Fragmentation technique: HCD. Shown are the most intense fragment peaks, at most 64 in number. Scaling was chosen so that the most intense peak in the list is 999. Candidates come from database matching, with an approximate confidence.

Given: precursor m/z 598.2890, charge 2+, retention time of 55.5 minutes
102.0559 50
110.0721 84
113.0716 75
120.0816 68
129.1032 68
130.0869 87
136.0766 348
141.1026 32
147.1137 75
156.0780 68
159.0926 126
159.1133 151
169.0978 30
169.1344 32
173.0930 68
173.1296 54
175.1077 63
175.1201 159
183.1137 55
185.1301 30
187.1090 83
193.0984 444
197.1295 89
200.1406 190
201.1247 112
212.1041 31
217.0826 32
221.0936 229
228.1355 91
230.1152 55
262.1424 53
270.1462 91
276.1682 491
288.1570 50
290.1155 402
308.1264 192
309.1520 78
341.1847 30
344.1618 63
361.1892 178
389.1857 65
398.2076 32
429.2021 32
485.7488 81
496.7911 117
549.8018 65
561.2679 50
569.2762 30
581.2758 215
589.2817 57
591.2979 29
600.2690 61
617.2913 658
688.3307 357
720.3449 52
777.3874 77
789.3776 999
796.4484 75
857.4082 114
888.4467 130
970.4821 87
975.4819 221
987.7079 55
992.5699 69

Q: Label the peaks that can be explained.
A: 175.1201 is y1 | 276.1682 is y2 | 617.2913 is y5 | 309.1520 is y5(2+) | 688.3307 is y6 | 789.3776 is y7 | 888.4467 is y8 | 975.4819 is y9 | 221.0936 is b2 | 308.1264 is b3 | 600.2690 is y5-17 | 290.1155 is b3-18 | 389.1857 is b4-18 | 561.2679 is b6-18 | 193.0984 is a2 | 589.2817 is precursor-18(2+) | 141.1026 is int AP-28 | 159.1133 is int SV-28 | 169.0978 is int AP | 173.0930 is int TA | 173.1296 is int VT-28 | 183.1137 is int VT-18 | 187.1090 is int SV | 201.1247 is int VT | 217.0826 is int DT | 270.1462 is int TAP | 288.1570 is int SVT | 102.0559 is imm. E | 136.0766 is imm. Y

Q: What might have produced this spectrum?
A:
1. GYSVTAPEDTR: 0.99

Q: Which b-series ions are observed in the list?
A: b2 and b3.

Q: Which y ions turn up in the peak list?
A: y1, y2, y5, y6, y7, y8 and y9.

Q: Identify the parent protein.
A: Phosphomannomutase 2 (PMM2, O15305), residues 228 to 238.